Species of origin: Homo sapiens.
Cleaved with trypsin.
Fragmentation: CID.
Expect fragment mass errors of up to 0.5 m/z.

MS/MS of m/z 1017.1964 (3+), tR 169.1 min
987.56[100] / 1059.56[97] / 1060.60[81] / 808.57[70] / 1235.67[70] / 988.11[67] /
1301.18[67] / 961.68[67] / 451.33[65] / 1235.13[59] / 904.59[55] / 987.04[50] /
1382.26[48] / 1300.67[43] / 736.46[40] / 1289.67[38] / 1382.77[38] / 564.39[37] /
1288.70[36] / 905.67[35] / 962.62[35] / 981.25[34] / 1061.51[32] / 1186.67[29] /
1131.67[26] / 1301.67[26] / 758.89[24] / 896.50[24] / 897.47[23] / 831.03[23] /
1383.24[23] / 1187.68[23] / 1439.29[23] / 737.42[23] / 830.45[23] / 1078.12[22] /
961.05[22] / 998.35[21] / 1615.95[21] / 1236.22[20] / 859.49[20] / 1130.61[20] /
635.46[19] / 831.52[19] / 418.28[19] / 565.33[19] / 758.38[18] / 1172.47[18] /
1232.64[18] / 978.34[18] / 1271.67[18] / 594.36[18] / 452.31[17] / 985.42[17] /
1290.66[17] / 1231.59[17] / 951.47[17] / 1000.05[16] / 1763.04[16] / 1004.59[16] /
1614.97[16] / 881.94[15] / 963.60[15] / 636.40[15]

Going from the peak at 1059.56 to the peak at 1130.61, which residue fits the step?
They sit 71.05 apart, and that matches alanine (A) (residue mass 71.04).

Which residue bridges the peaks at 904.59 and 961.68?
The interval measures 57.09 and matches glycine (G), residue mass 57.02.

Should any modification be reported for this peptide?
Yes. Reportable: a TMTpro tag on the N-terminus and carbamidomethylation on C21.

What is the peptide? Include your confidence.
* [TMTpro]-LGFGGPAGPGASLEVFGTAYC[Carbamidomethyl]TALYLR (very high)

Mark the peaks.
m/z 418.28: b1
m/z 451.33: y3
m/z 452.31: y3 isotope
m/z 564.39: y4
m/z 635.46: y5
m/z 736.46: y6 or b5
m/z 758.38: b14++
m/z 881.94: b16++
m/z 896.50: y7
m/z 904.59: b7
m/z 905.67: b7 isotope
m/z 951.47: b18-H2O++
m/z 961.68: b8
m/z 962.62: b8 isotope
m/z 987.04: b19-H2O++
m/z 1059.56: y8
m/z 1060.60: y8 isotope
m/z 1130.61: y9
m/z 1186.67: b11
m/z 1187.68: b11 isotope
m/z 1231.59: y10
m/z 1271.67: y11-NH3
m/z 1288.70: y11
m/z 1614.97: b15

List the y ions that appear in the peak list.
y3, y4, y5, y7, y8, y9, y10 and y11.

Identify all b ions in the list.
b1, b7, b8, b11, b14, b15 and b16.